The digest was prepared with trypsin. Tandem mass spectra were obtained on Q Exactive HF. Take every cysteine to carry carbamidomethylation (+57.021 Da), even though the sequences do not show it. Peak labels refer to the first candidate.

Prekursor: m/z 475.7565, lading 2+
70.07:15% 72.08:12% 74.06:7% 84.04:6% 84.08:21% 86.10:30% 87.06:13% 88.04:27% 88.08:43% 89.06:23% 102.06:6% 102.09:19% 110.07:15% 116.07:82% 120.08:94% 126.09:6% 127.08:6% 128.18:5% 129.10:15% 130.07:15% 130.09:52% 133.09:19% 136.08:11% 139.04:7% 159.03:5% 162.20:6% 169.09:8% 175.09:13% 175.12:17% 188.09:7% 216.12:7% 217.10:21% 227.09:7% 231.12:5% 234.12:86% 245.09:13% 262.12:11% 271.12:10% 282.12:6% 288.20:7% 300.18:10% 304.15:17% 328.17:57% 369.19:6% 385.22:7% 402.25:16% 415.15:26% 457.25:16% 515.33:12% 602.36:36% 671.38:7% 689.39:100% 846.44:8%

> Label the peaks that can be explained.
175.12 -> y1, 288.20 -> y2, 402.25 -> y3, 515.33 -> y4, 602.36 -> y5, 689.39 -> y6, 262.12 -> b2, 385.22 -> y3-NH3, 671.38 -> y6-H2O, 245.09 -> b2-NH3, 87.06 -> a1, 234.12 -> a2, 86.10 -> imm L/I, 120.08 -> imm F

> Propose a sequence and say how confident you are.
NFSSLNLR (99%)

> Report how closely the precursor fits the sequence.
The mass error is +0.3 ppm, as the calculated m/z is 475.7563.

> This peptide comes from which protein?
Vimentin (VIM, P08670), residues 417 to 424.